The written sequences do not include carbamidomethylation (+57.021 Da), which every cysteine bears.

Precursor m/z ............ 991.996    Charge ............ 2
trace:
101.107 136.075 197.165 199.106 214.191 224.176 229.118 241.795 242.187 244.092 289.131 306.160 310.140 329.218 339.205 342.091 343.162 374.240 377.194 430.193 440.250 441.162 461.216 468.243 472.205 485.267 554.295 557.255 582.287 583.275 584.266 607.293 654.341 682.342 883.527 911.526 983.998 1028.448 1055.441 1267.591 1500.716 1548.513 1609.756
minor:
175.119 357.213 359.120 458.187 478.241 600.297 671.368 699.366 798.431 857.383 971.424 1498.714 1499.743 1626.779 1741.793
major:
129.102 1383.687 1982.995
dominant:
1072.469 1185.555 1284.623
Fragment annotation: 175.119 is y1 +R, 306.160 is y2 +M, 377.194 is y3 +A, 478.241 is y4 +T, 607.293 is y5 +E, 857.383 is y7 +SY, 971.424 is y8 +N, 1072.469 is y9 +T, 1185.555 is y10 +I, 1284.623 is y11 +V, 1383.687 is y12 +V, 1498.714 is y13 +D, 1626.779 is y14 +Q, 1741.793 is y15 +D, 242.187 is b2 +KI, 357.213 is b3 +D, 485.267 is b4 +Q, 600.297 is b5 +D, 699.366 is b6 +V, 798.431 is b7 +V, 911.526 is b8 +I, 289.131 is y2-NH3, 461.216 is y4-NH3, 1055.441 is y9-NH3, 584.266 is y10-H2O^2+, 1267.591 is y11-NH3, 1609.756 is y14-NH3, 224.176 is b2-H2O, 339.205 is b3-H2O, 468.243 is b4-NH3, 582.287 is b5-H2O, 583.275 is b5-NH3, 682.342 is b6-NH3, 101.107 is a1, 214.191 is a2, 329.218 is a3, 671.368 is a6, 883.527 is a8, 229.118 is int. ID, 244.092 is int. DQ, 343.162 is int. QDV, 359.120 is int. DQD, 458.187 is int. DQDV, 472.205 is int. IDQD, 136.075 is Y immonium
Leading candidate: KIDQDVVITNSYETAMR
Match confidence: firm
Elemental formula: C84H139N23O30S | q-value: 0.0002 | Observed mass: 1981.977 Da | Order taken from the database: K1-I2, S11-Y12

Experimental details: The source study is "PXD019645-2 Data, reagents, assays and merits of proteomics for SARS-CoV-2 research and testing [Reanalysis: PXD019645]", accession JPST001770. The enzyme used for digestion was trypsin. MS instrument: Orbitrap Fusion Lumos.